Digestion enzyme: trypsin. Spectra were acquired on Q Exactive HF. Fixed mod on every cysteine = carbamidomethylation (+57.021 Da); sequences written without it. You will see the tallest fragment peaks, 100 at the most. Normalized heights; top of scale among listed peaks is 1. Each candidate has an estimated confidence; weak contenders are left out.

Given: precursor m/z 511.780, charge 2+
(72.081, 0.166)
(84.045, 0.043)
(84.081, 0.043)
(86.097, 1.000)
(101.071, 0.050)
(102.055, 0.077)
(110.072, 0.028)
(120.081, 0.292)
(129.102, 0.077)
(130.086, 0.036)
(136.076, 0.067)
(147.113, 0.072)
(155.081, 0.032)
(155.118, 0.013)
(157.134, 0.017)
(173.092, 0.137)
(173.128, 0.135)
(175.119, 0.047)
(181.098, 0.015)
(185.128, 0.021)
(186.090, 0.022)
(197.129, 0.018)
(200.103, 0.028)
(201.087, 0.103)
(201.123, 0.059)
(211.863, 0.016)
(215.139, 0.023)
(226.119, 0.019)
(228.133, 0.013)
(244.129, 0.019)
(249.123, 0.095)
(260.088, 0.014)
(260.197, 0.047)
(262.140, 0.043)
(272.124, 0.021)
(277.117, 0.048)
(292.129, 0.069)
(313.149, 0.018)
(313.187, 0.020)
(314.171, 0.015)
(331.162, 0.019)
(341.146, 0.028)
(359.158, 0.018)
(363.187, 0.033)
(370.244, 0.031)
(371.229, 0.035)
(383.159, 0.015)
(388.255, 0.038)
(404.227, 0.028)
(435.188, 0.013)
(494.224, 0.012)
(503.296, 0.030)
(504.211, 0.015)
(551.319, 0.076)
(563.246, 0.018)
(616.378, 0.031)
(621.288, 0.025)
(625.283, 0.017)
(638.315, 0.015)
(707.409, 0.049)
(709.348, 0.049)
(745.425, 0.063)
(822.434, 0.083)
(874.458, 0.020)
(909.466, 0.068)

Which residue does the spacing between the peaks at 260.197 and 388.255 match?
Between the peaks lies a gap of 128.058, matching glutamine (Q), for which the residue mass is 128.059.

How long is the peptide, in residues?
9 residues in total.

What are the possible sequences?
ISDGVYQLK
ID confidence: 0.99
Not ruled out: none in contention

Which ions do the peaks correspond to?
72.081 = imm(V), 84.045 = imm(Q-NH3), 84.081 = imm(K-NH3), 86.097 = imm(L/I), 101.071 = imm(Q), 129.102 = y1-H2O, 130.086 = y1-NH3, 136.076 = imm(Y), 147.113 = y1, 173.128 = a2, 201.123 = b2, 260.088 = SDG internal, 260.197 = y2, 272.124 = DGV internal, 292.129 = YQ internal, 359.158 = SDGV internal, 370.244 = y3-H2O, 371.229 = y3-NH3, 388.255 = y3, 435.188 = DGVY internal, 551.319 = y4, 707.409 = y6, 822.434 = y7, 909.466 = y8

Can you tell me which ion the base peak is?
That's imm(L/I) at m/z 86.097, in other words the immonium ion of leucine or isoleucine.